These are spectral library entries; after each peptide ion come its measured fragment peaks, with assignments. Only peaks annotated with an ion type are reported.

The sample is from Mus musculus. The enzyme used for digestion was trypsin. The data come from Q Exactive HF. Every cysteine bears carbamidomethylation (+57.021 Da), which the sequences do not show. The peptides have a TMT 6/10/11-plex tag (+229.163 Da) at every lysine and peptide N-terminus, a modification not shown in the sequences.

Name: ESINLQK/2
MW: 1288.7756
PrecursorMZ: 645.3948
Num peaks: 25
228.134 39 internal-IN
230.170 999 intact tag
331.218 136 a1
359.213 212 b1
376.275 324 y1
418.250 68 a2
428.233 20 b2-H2O
446.245 214 b2
486.323 14 y2-H2O
487.308 51 y2-NH3
504.335 122 y2
531.334 86 a3
541.318 14 b3-H2O
559.328 138 b3
617.419 78 y3
636.391 17 p-H2O(2+)
673.371 243 b4
714.435 18 y4-NH3
731.461 95 y4
758.461 57 a5
786.456 106 b5
844.546 24 y5
886.521 14 a6
914.514 51 b6
931.577 52 y6
Match probability: 99%